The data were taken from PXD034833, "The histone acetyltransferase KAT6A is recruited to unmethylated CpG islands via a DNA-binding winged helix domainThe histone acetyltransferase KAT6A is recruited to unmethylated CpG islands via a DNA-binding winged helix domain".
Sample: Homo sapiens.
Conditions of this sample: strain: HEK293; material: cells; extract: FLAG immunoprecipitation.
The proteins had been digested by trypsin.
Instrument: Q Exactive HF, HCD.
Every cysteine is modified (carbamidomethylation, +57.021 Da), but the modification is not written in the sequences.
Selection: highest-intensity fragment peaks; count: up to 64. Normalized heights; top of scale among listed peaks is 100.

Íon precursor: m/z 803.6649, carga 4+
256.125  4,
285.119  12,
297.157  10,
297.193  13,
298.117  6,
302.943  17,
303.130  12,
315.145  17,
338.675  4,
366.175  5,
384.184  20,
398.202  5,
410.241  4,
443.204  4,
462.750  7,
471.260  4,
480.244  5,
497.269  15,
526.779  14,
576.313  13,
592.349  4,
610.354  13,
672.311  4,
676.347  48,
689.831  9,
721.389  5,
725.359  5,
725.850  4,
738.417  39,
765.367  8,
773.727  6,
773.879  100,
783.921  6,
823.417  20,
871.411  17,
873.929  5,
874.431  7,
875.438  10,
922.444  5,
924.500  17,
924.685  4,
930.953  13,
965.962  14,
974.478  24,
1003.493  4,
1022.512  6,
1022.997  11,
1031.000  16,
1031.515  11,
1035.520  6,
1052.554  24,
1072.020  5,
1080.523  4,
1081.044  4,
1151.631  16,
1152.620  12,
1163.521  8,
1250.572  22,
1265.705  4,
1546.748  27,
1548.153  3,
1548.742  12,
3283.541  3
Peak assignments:
y(6)	676.347
y(6)(2+)	338.675
y(8)	875.438
y(9)	1003.493
y(10)	1163.521
y(11)	1250.572
y(12)(2+)	689.831
y(13)(2+)	725.359
y(14)	1546.748
y(14)(2+)	773.879
y(15)(2+)	823.417
y(16)(2+)	873.929
y(17)(2+)	930.953
y(18)(2+)	974.478
y(19)(2+)	1031.000
b(3)	256.125
b(4)	384.184
b(5)	497.269
b(6)	610.354
b(7)	738.417
b(8)	924.500
b(9)	1052.554
b(10)	1151.631
y(14)-17(2+)	765.367
y(17)-17(2+)	922.444
y(18)-17(2+)	965.962
y(19)-17(2+)	1022.512
y(20)-17(2+)	1072.020
b(4)-18	366.175
b(5)-17	480.244
b(6)-18	592.349
b(7)-17	721.389
b(9)-17	1035.520
internal SNT-18	285.119
internal PAQ	297.157
internal PAK	297.193
internal SNT	303.130
internal QW	315.145
internal AQPT	398.202
internal PAQI	410.241
internal QWQ	443.204
internal PAKSCQ	672.311
y(16)(2+) iso1	874.431
ID: SPAQILQWQVLSNTVPAKSCQAQPTTMAR
Confidence: 95%
Competing matches: none
Share of listed intensity explained: 79%
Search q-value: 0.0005
Source protein: Kappa-casein (CSN3, P02668)
Precursor neutral mass: 3210.630 Da